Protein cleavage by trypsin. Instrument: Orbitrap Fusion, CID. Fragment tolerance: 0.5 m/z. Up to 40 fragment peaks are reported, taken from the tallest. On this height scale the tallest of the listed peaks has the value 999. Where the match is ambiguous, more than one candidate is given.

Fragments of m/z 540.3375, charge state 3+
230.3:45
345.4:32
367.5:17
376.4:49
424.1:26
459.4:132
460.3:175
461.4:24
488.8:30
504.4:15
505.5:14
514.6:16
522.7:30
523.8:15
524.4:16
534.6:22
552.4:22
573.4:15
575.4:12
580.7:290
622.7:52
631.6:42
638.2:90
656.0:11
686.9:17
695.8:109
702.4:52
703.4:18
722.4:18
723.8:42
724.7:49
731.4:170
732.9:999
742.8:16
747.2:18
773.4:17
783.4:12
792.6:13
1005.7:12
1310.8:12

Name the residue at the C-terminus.
K (lysine).

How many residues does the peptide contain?
Residues: 8.

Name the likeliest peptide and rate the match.
(tmt)-DDLEALK(tmt)K(tmt) - firm, 99%

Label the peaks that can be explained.
345.4 -> b1 | 376.4 -> y1 | 424.1 -> y3 2+ | 459.4 -> y4 2+ | 460.3 -> b2 | 461.4 -> b2 isotope | 534.6 -> precursor-H2O 3+ | 580.7 -> y6 2+ | 622.7 -> b7 2+ | 638.2 -> y7 2+ | 702.4 -> b4 | 703.4 -> b4 isotope

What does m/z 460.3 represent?
m/z 460.3 = b2; the first 2 residues (DD), charge 1+.

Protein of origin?
40S ribosomal protein S18 (PAPYR_10026, A0ABQ8U6V7), residues 165 to 172.

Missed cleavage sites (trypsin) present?
Number missed: 1, directly after K7.

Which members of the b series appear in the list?
b1, b2, b4 and b7.